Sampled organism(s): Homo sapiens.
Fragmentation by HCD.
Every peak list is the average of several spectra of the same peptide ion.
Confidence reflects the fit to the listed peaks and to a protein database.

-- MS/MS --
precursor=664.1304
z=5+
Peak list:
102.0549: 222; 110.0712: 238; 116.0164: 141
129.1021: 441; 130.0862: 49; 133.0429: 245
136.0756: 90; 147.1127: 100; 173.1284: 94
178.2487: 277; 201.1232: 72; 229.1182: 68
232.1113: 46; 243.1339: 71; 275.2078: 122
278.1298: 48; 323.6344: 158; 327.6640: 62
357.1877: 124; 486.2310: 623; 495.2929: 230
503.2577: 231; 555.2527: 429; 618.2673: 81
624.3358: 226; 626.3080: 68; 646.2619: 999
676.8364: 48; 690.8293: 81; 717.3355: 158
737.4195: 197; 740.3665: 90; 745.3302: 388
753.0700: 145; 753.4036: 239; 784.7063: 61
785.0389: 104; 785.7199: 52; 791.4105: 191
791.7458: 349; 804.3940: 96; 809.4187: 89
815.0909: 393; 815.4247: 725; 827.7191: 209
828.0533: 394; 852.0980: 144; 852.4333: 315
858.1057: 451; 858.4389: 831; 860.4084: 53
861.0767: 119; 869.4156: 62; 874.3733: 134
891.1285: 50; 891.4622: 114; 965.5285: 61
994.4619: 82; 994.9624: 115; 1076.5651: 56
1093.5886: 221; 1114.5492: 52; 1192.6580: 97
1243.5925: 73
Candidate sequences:
- REAEC[Carbamidomethyl]VEADSGRLASELNHVQEVLEGYKK (prob. 0.99)
Modified residues: carbamidomethylation on C5 | Chemical formula: C139H226N42O50S | Calculated monoisotopic mass: 3315.6154 Da | Bonds covered: 17 of 28 | Order taken from the database: R1-A3, S10-N18, G26-Y27
Annotation: imm. E at 102.0549, imm. H at 110.0712, y1-H2O+ at 129.1021, y1-NH3+ at 130.0862, imm. C(cam) at 133.0429, imm. Y at 136.0756, y1+ at 147.1127, int(VE-CO) at 201.1232, int(VE) at 229.1182, int(EL) at 243.1339, y2+ at 275.2078, b5++ at 323.6344, b3+ at 357.1877, b4+ at 486.2310, y4+ at 495.2929, a5+ at 618.2673, y5+ at 624.3358, b5+ at 646.2619, a6+ at 717.3355, y6+ at 737.4195, b6+ at 745.3302, y20+++ at 753.0700, y20+++ iso1 at 753.4036, b21+++ at 784.7063, b21+++ iso1 at 785.0389, y21+++ at 791.4105, y21+++ iso1 at 791.7458, y22+++ at 815.0909, y22+++ iso1 at 815.4247, b22+++ at 827.7191, b22+++ iso1 at 828.0533, y23+++ at 858.1057, y23+++ iso1 at 858.4389, b7+ at 874.3733, y24+++ at 891.1285, y24+++ iso1 at 891.4622, y8+ at 965.5285, b18++ at 994.4619, b18++ iso1 at 994.9624, y9-NH3+ at 1076.5651, y9+ at 1093.5886, y10+ at 1192.6580